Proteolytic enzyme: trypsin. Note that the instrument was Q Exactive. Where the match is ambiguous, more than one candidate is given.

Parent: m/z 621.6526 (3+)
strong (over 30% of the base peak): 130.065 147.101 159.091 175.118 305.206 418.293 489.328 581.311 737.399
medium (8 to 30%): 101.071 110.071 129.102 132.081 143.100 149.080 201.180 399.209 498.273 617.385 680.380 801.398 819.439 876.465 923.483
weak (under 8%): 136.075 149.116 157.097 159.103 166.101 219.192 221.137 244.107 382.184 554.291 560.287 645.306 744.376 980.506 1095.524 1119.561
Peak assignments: {"159.091": "immonium W", "418.293": "b1", "737.399": "y7-CH4SO", "175.118": "y1", "489.328": "b2", "581.311": "y5-CH4SO", "399.209": "y3", "801.398": "y7", "876.465": "b6", "101.071": "immonium Q", "680.380": "y6-CH4SO", "617.385": "b3", "110.071": "immonium H", "498.273": "y4", "129.102": "int(GV-CO)", "819.439": "b5", "645.306": "y5", "157.097": "int(GV)", "244.107": "int(GW)", "1095.524": "y10-CH4SO", "1119.561": "b8", "382.184": "y3-NH3", "744.376": "y6"}
Peptide: [iTRAQ8plex]-LAQSN[Deamidated]GWGVM[Oxidation]VSHR
Reliability: good
Could also be: none close
PTMs: an iTRAQ 8-plex tag on the N-terminus, deamidation on N5 and oxidation on M10
Calculated mass: 1861.9412 Da
Share of listed intensity explained: 66%
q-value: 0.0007
Precursor neutral mass: 1861.936 Da